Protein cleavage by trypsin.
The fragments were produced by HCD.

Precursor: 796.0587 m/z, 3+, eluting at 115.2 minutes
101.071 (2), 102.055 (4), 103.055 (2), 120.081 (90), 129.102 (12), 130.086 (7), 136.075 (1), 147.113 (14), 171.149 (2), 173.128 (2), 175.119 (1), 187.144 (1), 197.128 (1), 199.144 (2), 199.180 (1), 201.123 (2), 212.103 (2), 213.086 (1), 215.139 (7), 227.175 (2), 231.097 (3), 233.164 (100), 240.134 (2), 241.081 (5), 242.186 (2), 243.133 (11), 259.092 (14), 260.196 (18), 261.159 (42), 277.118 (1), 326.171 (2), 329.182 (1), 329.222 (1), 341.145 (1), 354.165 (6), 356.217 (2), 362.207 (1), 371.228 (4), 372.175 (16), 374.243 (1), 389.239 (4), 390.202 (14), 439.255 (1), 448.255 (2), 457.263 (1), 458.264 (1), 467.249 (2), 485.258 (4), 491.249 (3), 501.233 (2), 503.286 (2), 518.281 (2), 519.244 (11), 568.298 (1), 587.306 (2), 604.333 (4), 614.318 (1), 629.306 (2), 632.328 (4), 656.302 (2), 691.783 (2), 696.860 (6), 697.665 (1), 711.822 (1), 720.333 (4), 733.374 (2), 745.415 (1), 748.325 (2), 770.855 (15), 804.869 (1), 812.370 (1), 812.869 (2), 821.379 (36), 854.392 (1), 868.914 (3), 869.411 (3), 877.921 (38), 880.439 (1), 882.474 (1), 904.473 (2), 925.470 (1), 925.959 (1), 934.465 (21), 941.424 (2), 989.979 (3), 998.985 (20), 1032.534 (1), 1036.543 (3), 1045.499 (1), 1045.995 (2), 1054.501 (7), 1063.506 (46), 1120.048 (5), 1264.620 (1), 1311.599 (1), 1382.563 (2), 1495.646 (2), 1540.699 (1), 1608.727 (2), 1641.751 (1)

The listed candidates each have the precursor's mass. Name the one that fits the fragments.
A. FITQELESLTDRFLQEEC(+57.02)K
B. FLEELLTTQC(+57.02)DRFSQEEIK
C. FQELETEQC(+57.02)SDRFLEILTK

Answer: B (FLEELLTTQC(+57.02)DRFSQEEIK). Matched b and y fragment ions: 5 for A, 24 for B and 2 for C.

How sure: confident, 99%
Annotation:
101.071 → Q immonium
102.055 → E immonium
120.081 → F immonium
129.102 → y(1)-H2O
130.086 → y(1)-NH3
147.113 → y(1)
187.144 → internal-LT-CO
197.128 → internal-LT-H2O
199.180 → internal-LL-CO
215.139 → internal-LT
227.175 → internal-LL
231.097 → internal-EE-CO
233.164 → a(2)
241.081 → internal-EE-H2O
242.186 → y(2)-H2O
243.133 → internal-LE
259.092 → internal-EE
260.196 → y(2)
261.159 → b(2)
354.165 → internal-LEE-H2O
356.217 → internal-ELL
362.207 → a(3)
371.228 → y(3)-H2O
372.175 → internal-LEE
389.239 → y(3)
390.202 → b(3)
457.263 → internal-ELLT
485.258 → internal-LEEL
491.249 → a(4)
501.233 → b(4)-H2O
518.281 → y(4)
519.244 → b(4)
604.333 → a(5)
614.318 → b(5)-H2O
632.328 → b(5)
656.302 → y(10)^2+
711.822 → y(11)-NH3^2+
720.333 → y(11)^2+
733.374 → y(6)
745.415 → b(6)
770.855 → y(12)^2+
812.370 → y(13)-H2O^2+
812.869 → y(13)-NH3^2+
821.379 → y(13)^2+
868.914 → y(14)-H2O^2+
869.411 → y(14)-NH3^2+
877.921 → y(14)^2+
880.439 → y(7)
934.465 → y(15)^2+
989.979 → y(16)-H2O^2+
998.985 → y(16)^2+
1036.543 → y(8)
1054.501 → y(17)-H2O^2+
1063.506 → y(17)^2+
1120.048 → y(18)^2+
1311.599 → y(10)
1540.699 → y(12)
1641.751 → y(13)